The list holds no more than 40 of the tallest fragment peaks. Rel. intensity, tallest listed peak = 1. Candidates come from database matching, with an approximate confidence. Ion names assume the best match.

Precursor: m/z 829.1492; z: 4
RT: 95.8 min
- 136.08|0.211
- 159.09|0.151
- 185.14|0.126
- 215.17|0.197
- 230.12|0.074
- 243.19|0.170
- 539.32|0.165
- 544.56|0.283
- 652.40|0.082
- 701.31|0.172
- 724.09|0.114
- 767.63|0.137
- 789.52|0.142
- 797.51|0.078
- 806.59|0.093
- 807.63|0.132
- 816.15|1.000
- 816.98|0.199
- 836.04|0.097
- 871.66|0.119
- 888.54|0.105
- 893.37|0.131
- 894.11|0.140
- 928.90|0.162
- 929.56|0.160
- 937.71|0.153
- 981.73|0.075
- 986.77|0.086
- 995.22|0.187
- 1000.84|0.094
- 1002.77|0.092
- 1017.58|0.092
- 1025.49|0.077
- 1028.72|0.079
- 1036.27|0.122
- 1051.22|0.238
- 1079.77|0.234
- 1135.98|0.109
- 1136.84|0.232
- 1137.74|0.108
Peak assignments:
y4 539.32
y5 +I 652.40
y6 +H 789.52
y7 +V 888.54
y8 +E 1017.58
y12++ 724.09
y13++ +S 767.63
y14++ +P 816.15
y14+++ 544.56
y16++ +NE 937.71
y17++ +D 995.22
b2 +EI 243.19
b8 1025.49
a2 215.17
y15-H2O++ or y7-NH3 871.66
Imm-Y 136.08
Imm-W 159.09
Suggested sequence: EILYN(deam)DIYNWDNEPSTNTLEVHIHNLR [uncertain]; or EILYNDIYN(deam)WDNEPSTNTLEVHIHNLR [outside chance]; or EILYNDIYNWDN(deam)EPSTNTLEVHIHNLR [outside chance]; or EILYNDIYNWDNEPSTN(deam)TLEVHIHNLR [outside chance]

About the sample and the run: The proteins were cleaved with trypsin. How were the spectra acquired? On Orbitrap Fusion, using HCD. MS2 resolution: low (0.5 m/z tolerance).